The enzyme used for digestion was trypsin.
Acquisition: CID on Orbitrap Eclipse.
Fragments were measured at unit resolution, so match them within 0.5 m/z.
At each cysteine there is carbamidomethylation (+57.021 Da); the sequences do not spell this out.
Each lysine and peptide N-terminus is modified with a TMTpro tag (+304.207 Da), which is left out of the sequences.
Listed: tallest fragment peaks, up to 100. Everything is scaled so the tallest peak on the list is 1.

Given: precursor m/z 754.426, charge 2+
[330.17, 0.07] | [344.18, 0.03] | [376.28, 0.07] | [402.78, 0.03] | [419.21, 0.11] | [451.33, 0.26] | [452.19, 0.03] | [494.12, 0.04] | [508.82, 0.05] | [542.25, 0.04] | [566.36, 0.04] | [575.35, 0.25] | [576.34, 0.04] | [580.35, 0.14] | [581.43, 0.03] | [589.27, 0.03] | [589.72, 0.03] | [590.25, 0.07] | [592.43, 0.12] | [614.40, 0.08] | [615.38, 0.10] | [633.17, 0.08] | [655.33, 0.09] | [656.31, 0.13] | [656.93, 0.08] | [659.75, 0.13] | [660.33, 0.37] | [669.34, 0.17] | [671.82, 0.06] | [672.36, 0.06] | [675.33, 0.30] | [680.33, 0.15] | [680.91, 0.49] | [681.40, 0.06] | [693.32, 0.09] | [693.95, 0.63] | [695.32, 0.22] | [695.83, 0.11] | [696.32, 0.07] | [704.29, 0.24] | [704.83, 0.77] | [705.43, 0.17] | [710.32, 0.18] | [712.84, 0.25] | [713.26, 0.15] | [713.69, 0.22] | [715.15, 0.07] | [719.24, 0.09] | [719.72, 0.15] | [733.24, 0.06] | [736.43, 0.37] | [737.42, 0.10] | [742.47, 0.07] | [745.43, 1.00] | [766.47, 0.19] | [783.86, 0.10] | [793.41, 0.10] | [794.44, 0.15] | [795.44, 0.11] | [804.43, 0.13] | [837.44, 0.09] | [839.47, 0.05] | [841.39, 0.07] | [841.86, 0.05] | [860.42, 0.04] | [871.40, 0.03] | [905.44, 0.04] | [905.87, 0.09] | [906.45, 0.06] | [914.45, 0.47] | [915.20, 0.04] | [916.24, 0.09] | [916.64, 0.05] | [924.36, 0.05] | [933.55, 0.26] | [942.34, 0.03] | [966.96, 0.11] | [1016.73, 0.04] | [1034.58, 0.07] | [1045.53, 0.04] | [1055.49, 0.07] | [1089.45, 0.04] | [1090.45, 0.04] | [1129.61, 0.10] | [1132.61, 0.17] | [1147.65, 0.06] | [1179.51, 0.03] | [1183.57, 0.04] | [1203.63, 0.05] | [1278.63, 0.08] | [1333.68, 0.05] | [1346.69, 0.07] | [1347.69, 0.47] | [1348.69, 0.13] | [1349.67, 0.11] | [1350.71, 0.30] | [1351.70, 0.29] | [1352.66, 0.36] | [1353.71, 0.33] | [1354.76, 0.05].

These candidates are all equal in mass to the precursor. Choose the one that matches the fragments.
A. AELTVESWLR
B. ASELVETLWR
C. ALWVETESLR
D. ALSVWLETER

Best fit: B

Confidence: near certain, 99%
Fragment matches:
mz,ion
376.28,b1
575.35,y4
576.34,y4 isotope
592.43,b3
704.29,y5
705.43,b4
745.43,precursor-H2O²⁺
804.43,b5
933.55,b6
1034.58,b7
1045.53,y8
1129.61,b8-H2O
1132.61,y9
1147.65,b8
1333.68,b9